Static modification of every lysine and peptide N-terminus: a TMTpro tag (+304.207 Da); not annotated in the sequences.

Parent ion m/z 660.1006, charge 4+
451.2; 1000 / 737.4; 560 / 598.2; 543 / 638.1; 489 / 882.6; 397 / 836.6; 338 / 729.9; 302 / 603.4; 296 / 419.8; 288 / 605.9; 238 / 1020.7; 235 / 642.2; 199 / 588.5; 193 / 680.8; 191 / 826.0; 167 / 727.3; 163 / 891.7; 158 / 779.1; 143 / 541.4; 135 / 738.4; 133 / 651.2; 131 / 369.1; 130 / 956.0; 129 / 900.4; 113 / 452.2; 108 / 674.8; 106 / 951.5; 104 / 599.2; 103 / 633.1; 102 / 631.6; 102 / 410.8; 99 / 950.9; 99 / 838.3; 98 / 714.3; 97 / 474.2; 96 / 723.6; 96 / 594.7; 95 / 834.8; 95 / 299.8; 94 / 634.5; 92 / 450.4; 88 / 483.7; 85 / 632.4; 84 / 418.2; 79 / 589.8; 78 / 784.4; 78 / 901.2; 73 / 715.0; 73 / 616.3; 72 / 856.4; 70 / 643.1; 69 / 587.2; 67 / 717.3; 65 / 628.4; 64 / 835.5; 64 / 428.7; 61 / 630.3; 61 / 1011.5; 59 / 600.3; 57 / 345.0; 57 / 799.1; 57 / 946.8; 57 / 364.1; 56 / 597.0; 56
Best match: GYLVTQDELDQ[Deamidated]TLEEFK, probability 95%
Modified residues: deamidation on Q11 | Formula: C106[13C]14H187N21[15N]4O40 | Calculated mass: 2636.3718 Da | Error: +0.6 ppm | Intensity explained: 53% | Taxon: Mus musculus | Order not fixed by the main ion series: G1-V4, L9-Q11
Assigned peaks: 451.2 -> y1, 737.4 -> b4, 598.2 -> y2, 882.6 -> b13-H2O 2+, 836.6 -> y11 2+, 605.9 -> b8 2+, 1020.7 -> b15 2+, 826.0 -> b12-H2O 2+, 727.3 -> y3, 779.1 -> y10 2+, 738.4 -> b4 isotope, 956.0 -> b14 2+, 900.4 -> y12 2+, 452.2 -> y1 isotope, 599.2 -> y2 isotope, 950.9 -> y13 2+, 838.3 -> b5, 714.3 -> y9 2+, 834.8 -> b12 2+, 299.8 -> y2 2+, 784.4 -> b11 2+, 856.4 -> y4, 428.7 -> y4 2+, 1011.5 -> b15-H2O 2+, 946.8 -> b14-H2O 2+, 364.1 -> y3 2+

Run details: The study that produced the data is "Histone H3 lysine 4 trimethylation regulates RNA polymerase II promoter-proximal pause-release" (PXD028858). The specimen is from Mus musculus. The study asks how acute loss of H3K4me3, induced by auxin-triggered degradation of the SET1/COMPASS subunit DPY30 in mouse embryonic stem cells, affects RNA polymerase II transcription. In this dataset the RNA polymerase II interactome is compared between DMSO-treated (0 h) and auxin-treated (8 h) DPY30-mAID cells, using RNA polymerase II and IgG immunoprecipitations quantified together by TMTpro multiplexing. Sample details: strain: E14 embryonic stem cells, DPY30-mAID; material: cells; extract: immunoprecipitate; mixed conditions: vehicle (DMSO) 0 h and auxin 8 h; anti-RNA polymerase II and IgG control pull-downs. The enzyme used for digestion was trypsin. Measured on Orbitrap Fusion Lumos (CID). Expect fragment mass errors of up to 0.5 m/z.